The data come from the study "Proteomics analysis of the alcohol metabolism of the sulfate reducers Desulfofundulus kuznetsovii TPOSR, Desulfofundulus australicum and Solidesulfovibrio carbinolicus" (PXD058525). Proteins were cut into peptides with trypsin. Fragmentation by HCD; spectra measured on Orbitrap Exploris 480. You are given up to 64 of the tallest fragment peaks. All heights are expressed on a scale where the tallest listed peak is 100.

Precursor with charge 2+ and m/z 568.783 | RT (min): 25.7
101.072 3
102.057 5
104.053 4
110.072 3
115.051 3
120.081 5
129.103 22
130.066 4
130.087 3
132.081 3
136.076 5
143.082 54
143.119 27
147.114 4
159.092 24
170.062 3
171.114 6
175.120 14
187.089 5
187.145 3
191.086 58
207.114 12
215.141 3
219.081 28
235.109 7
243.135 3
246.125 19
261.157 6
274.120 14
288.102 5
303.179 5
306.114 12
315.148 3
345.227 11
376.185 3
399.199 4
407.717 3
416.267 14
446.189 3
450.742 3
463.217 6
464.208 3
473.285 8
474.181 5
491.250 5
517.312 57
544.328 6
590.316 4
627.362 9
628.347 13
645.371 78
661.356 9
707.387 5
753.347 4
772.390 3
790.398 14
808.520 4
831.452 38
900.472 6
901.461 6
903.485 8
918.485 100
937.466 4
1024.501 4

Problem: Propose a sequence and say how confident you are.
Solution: SMSWQTAGIR
Posterior probability: 0.99

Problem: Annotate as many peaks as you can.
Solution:
918.49,y8
645.37,y6
191.09,a2
517.31,y5
831.45,y7
219.08,b2
143.12,int. GI-CO
159.09,imm(W)
246.13,int. SW-CO
274.12,int. SW
416.27,y4
175.12,y1
628.35,y6-NH3
306.11,b3
345.23,y3
627.36,y6-H2O
900.47,y8-H2O
171.11,int. GI
901.46,y8-NH3
474.18,b4-H2O
288.10,b3-H2O
104.05,imm(M)
101.07,imm(Q)
450.74,y8-H2O^2+
315.15,int. WQ
407.72,y7-NH3^2+
Another precursor seems to contribute: ISALEEFNSK (2+), giving y1 147.11, y6 753.35, b7 790.40, y8 937.47, y9 1024.50